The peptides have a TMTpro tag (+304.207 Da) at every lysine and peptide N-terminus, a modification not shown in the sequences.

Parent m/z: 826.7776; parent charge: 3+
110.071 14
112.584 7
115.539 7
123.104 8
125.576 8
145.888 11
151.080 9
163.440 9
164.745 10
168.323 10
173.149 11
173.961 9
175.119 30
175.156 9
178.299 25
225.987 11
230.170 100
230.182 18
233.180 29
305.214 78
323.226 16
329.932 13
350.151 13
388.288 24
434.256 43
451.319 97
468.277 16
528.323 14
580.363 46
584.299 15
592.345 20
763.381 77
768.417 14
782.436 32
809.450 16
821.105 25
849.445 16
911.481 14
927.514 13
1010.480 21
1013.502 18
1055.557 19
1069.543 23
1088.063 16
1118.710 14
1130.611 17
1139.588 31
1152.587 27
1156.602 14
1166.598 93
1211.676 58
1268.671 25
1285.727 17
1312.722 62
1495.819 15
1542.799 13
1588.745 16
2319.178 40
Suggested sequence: ESKEETPGTEW(+15.99)EK
Posterior probability: 90%
Other candidates: none in contention
Formula: C90[13C]21H175N19[15N]6O37
Precursor error: +0.1 ppm
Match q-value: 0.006
Source protein: Clathrin light chain B (Cltb, Q6IRU5)
Residues: 182-194
Taxon: Mus musculus
Observed mass: 2477.311 Da
Residues whose order the peaks leave open: S2-E5, G8-T9
Ion assignments: whole tag = 305.214; b1 = 434.256; y1 = 451.319; y2 = 580.363; y3 = 782.436; prec-NH3+++ = 821.105; y4 = 911.481; y6 = 1069.543; y7 = 1166.598; b5 = 1211.676; b6 = 1312.722

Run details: In terms of species, the sample is from Mus musculus. Conditions of this sample: strain: C57BL/6J; genotype: wild type; mixed in run: ages 6, 15, 24 and 30 months. Protease for the digest: trypsin. The mass spectrometer was Orbitrap Fusion Lumos.